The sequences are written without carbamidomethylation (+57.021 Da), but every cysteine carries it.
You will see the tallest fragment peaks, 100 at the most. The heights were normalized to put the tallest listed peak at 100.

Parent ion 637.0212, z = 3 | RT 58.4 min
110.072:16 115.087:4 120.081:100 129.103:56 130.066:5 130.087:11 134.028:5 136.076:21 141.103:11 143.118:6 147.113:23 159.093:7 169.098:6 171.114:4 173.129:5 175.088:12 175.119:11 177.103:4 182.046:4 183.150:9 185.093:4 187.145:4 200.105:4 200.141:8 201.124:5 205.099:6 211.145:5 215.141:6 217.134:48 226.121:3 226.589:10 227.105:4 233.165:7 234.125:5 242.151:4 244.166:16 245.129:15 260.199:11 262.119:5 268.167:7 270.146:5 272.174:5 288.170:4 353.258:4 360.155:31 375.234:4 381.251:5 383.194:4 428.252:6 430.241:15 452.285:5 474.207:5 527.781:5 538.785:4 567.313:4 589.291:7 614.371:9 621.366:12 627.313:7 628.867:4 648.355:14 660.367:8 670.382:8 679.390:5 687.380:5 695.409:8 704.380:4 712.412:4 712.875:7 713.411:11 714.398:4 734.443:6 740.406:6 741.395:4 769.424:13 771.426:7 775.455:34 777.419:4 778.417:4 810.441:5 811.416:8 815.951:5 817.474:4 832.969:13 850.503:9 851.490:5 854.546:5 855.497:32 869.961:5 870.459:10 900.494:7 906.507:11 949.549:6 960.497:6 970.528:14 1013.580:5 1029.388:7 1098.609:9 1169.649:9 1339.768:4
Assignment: PFDPLGLAKDPEQGALLK
Conf.: 0.99
Modifications: none | Error: +3.2 ppm | Backbone bonds with an ion: 12 of 17 | Neutral mass: 1908.042 Da | Residues the ladder does not order: P4-L5, P11-A15
Peaks accounted for: 120.08 immonium F | 129.10 y1-H2O | 130.09 y1-NH3 | 143.12 internal-LG-CO | 147.11 y1 | 171.11 internal-LG | 183.15 internal-PL-CO | 187.15 y3++ | 200.14 internal-AK | 211.15 internal-PL | 217.13 a2 | 227.11 internal-PE | 242.15 internal-GLA | 245.13 b2 | 260.20 y2 | 268.17 internal-PLG | 360.16 b3 | 381.25 internal-PLGL | 383.19 internal-DPLG | 428.25 y8++ | 452.29 internal-PLGLA | 527.78 b10++ | 567.31 b11-H2O++ | 627.31 b6 | 670.38 y13++ | 740.41 b7 | 775.46 y15++ | 832.97 y16++ | 855.50 y8 | 906.51 y17++ | 970.53 y9 | 1098.61 y10 | 1169.65 y11 | 1339.77 y13

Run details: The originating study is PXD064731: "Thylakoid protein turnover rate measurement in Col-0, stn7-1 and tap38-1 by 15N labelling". Sample: Arabidopsis thaliana. The sample: strain: Col-0; genotype: wild type; treatment: 15N metabolic labelling. For digestion, trypsin was used. MS instrument: Orbitrap Exploris 240 | fragmentation: HCD.